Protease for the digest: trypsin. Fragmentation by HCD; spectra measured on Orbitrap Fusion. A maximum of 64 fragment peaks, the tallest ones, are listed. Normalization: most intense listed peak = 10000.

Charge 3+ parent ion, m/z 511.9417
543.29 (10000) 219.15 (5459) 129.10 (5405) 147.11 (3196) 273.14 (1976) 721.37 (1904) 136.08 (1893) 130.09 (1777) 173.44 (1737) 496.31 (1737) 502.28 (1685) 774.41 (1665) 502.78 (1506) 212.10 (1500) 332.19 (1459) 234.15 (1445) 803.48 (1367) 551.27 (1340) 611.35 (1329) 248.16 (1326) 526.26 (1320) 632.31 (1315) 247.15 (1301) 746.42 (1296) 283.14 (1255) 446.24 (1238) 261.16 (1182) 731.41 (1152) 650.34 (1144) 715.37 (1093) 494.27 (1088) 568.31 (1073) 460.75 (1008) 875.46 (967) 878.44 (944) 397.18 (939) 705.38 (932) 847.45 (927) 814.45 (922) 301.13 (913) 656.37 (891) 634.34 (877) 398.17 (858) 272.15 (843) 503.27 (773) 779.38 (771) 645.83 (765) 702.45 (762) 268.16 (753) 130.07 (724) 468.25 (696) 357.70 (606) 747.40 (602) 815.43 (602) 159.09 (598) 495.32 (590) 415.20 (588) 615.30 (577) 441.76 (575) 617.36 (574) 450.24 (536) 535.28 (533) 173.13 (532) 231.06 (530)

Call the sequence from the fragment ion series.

With a charge of 3+, the precursor at m/z 511.9417 amounts to 1532.803 Da as a neutral molecule.

The y ladder begins at 19.018 (water plus a proton) and is read from the C-terminus:
y1 147.11: +128.09 = K
y2 261.16: +114.05 = N
y3 332.19: +71.03 = A
y4 446.24: +114.05 = N
y5 543.29: +97.05 = P
y6 656.37: +113.08 = L/I
Spacing between the final y ion and MH+: 877.44 = a stretch of undetermined residues

From a start of one proton (1.007), the b ions read from the N-terminal end:
b2 247.15: +246.14 = a gap consistent with F + V
b ion 617.36: +370.21 = a stretch of undetermined residues
b ion 731.41: +114.05 = N
b ion 878.44: +147.03 = M(+15.99)

Result: (246.14 Da)(370.21 Da)NM[Oxidation]LPNANK, incomplete where a mass is shown. Mass does not tell L from I, so L stands for either.

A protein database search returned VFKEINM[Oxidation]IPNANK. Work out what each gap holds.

Gap 246.14 -> VF (246.137)
Gap 370.21 -> KEI (370.222)
Whole peptide: calculated 1532.802 Da, measured 1532.803.

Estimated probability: 0.99
Annotated peaks: y_1-H2O at 129.10 | y_1-NH3 at 130.09 | y_1 at 147.11 | a_2 at 219.15 | b_2 at 247.15 | y_2 at 261.16 | y_5^2+ at 272.15 | internal PNA at 283.14 | y_3 at 332.19 | b_6-NH3^2+ at 357.70 | internal PNAN at 397.18 | y_4 at 446.24 | y_5-NH3 at 526.26 | y_5 at 543.29 | b_5 at 617.36 | y_6 at 656.37 | b_6 at 731.41 | b_7-CH4SO at 814.45 | b_7 at 878.44